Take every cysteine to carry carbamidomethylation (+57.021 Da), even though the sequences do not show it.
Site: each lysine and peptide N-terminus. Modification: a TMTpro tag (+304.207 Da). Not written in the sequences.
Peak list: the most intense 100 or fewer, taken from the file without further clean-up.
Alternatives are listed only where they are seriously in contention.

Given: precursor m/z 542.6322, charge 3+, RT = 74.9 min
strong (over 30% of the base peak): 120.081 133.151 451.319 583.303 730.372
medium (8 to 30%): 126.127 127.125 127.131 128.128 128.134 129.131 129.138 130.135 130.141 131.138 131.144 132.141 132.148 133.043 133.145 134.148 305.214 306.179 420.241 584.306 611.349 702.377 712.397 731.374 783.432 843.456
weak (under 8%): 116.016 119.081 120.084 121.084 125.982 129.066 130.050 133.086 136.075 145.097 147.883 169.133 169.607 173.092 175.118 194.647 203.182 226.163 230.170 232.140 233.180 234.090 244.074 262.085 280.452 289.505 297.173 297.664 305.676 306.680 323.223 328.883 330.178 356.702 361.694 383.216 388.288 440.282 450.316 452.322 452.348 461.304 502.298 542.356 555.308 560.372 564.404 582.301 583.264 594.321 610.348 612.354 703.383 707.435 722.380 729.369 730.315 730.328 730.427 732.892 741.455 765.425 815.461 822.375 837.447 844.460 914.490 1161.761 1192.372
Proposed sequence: DYFIATCK
Assignment confidence: 99%
PTMs: only the fixed ones
Molecular formula: C62[13C]14H118N12[15N]4O20S
Calculated mass: 1624.8780 Da
Precursor mass error: -2.0 ppm
Share of listed intensity explained: 87%
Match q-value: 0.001
From protein: Complement C1r subcomponent (C1R, P00736)
Position in protein: 332-339
Species: Homo sapiens
Neutral mass: 1624.875 Da
Order not shown by the fragments: none
Marked peaks:
ion	m/z
immonium F	120.081
immonium F+i	121.084
reporter	126.127
reporter	127.125
reporter	127.131
reporter	128.128
reporter	128.134
reporter	129.131
reporter	129.138
reporter	130.135
reporter	130.141
reporter	131.138
reporter	131.144
reporter	132.141
reporter	132.148
immonium C(cam)	133.043
reporter	133.145
reporter	133.151
reporter	134.148
immonium Y	136.075
AT-CO internal	145.097
AT internal	173.092
y1^2	226.163
TC-CO internal	234.090
TC-H2O internal	244.074
TC internal	262.085
y2-NH3^2	297.664
tag ion	305.214
y2^2	306.179
y2^2+i	306.680
y3^2	356.702
y4-H2O^2	383.216
b1	420.241
y1	451.319
y1+i	452.322
a2	555.308
b2	583.303
b2+i	584.306
y2-NH3	594.321
y2	611.349
y2+i	612.354
a3	702.377
a3+i	703.383
y3	712.397
b3	730.372
b3+i	731.374
y4-H2O	765.425
y4	783.432
a4	815.461
b4	843.456
b4+i	844.460
b5	914.490

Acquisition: The material is from Homo sapiens. The digestion used trypsin. Instrument and fragmentation method: Orbitrap Exploris 480, HCD.